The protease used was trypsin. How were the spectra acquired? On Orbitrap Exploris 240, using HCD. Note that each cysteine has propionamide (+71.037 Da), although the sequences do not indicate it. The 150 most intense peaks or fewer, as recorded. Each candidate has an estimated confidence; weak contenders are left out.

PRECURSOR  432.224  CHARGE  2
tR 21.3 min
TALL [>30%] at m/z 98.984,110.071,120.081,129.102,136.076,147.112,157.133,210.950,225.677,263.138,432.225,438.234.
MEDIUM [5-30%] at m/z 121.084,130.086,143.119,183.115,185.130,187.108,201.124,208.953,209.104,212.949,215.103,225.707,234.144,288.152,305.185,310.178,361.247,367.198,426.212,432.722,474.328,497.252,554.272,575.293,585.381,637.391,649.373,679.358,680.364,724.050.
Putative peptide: [Formyl]-LFHAGYK, 0.85; or other, 0.15
Modified residues: formylation on the N-terminus; Molecular formula: C42H58N10O10; Theoretical neutral mass: 862.4337 Da; Share of listed intensity explained: 51%; Stretches of unproven order: L1-F2
Annotation:
* 147.112 = y1
* 310.178 = y2
* 367.198 = y3
* 438.234 = y4
* 575.293 = y5
* 288.152 = y5(2+)
* 426.212 = b3
* 497.252 = b4
* 554.272 = b5
* 129.102 = y1-H2O
* 130.086 = y1-NH3
* 432.225 = precursor(2+)
* 209.104 = internal HA
* 110.071 = imm. H
* 120.081 = imm. F
* 136.076 = imm. Y
* 121.084 = imm. F M+1
* 432.722 = precursor(2+) M+1